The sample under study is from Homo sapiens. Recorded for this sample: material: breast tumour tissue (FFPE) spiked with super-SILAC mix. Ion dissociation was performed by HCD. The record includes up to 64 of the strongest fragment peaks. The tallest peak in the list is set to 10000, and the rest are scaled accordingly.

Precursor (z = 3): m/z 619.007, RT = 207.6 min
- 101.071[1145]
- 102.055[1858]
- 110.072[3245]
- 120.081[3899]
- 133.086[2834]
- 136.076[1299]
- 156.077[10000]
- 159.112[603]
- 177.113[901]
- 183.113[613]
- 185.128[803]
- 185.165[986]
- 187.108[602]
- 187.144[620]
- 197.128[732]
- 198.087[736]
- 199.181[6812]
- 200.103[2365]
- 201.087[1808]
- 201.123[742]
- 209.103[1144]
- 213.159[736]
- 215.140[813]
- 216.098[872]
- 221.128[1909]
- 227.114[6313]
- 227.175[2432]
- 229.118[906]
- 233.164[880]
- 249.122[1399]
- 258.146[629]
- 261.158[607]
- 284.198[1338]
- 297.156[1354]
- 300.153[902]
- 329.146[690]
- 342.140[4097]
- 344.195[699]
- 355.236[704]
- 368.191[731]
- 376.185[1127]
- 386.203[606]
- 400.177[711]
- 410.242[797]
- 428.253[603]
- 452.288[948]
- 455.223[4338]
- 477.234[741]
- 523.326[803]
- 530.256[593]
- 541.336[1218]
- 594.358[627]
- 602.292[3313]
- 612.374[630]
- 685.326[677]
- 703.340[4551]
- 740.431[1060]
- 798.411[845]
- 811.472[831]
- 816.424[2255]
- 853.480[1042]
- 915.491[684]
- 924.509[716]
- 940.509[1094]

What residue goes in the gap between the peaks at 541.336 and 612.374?
A residue mass of 71.037, that of alanine (A), matches the observed gap of 71.038.

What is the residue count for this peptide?
Its length is 18 residues.

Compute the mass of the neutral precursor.
M = (m/z − 1.00728) × 3 = 1853.999 Da.

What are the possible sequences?
LLGASVAQAEVLTFLDAH [firm, 99%]

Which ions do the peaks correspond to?
101.071 [immonium Q], 102.055 [immonium E], 110.072 [immonium H], 120.081 [immonium F], 156.077 [y1+], 159.112 [int SV-CO], 185.165 [int VL-CO], 187.108 [int SV], 187.144 [int LT-CO], 197.128 [int LT-H2O], 198.087 [int GAS-H2O], 199.181 [a2+], 200.103 [int AQ], 201.087 [int AE], 201.123 [int EV-CO], 209.103 [y2-H2O+], 213.159 [int VL], 215.140 [int LT], 216.098 [int GAS], 221.128 [int TF-CO], 227.114 [y2+], 227.175 [b2+], 229.118 [int EV], 233.164 [int FL-CO], 249.122 [int TF], 258.146 [int ASV], 261.158 [int FL], 284.198 [b3+], 300.153 [int AEV], 329.146 [int QAE], 342.140 [y3+], 355.236 [b4+], 376.185 [int FLD], 386.203 [int SVAQ], 455.223 [y4+], 477.234 [int TFLD], 523.326 [b6-H2O+], 541.336 [b6+], 594.358 [b7-H2O+], 602.292 [y5+], 612.374 [b7+], 685.326 [y6-H2O+], 703.340 [y6+], 740.431 [b8+], 798.411 [y7-H2O+], 811.472 [b9+], 816.424 [y7+], 915.491 [y8+], 940.509 [b10+]

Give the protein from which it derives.
Polypeptide N-acetylgalactosaminyltransferase 6 (GALNT6, Q8NCL4), residues 254 to 271.

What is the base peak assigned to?
The identity of the m/z 156.077 peak is y1+: the last residue (H), charge 1+.

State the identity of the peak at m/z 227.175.
What appears at m/z 227.175 is b2+, namely the first 2 residues (LL), charge 1+.

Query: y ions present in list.
y1, y2, y3, y4, y5, y6, y7 and y8.